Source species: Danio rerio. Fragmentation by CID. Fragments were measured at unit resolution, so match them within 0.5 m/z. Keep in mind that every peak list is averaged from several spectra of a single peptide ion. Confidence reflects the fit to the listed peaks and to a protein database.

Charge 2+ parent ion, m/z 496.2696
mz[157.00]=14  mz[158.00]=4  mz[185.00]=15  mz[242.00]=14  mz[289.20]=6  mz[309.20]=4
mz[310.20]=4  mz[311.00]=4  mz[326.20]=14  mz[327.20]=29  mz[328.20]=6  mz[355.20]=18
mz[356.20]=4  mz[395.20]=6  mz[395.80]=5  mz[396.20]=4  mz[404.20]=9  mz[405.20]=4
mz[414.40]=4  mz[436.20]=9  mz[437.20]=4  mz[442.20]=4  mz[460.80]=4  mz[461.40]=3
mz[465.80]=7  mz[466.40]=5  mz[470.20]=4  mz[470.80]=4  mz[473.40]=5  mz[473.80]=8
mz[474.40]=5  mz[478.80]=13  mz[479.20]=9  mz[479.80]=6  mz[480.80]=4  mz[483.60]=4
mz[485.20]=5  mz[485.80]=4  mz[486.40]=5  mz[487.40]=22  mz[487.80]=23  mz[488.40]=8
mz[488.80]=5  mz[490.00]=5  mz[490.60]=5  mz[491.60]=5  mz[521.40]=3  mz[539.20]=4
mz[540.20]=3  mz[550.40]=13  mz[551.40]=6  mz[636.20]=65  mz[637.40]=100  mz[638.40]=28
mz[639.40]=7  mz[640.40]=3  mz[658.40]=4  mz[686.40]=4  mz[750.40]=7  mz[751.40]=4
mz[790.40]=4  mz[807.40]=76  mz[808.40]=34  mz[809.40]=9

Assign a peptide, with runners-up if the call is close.
* AIGISNFNR, 99%

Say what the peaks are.
157.00 [y1-H2O or a2], 185.00 [b2], 242.00 [b3], 289.20 [y2], 327.20 [a4], 355.20 [b4], 356.20 [b4 iso1], 404.20 [y7++], 436.20 [y3], 442.20 [b5], 487.40 [precursor-H2O++], 539.20 [b6-NH3], 550.40 [y4], 551.40 [y4 iso1], 637.40 [y5], 638.40 [y5 iso1], 686.40 [b7-NH3], 750.40 [y6], 751.40 [y6 iso1], 790.40 [y7-NH3], 807.40 [y7], 808.40 [y7 iso1]

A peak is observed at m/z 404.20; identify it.
At m/z 404.20 the ion is y7++, which denotes the last 7 residues (GISNFNR), charge 2+.

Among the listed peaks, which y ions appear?
y2, y3, y4, y5, y6 and y7.

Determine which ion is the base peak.
m/z 637.40: y5, the last 5 residues (SNFNR), charge 1+.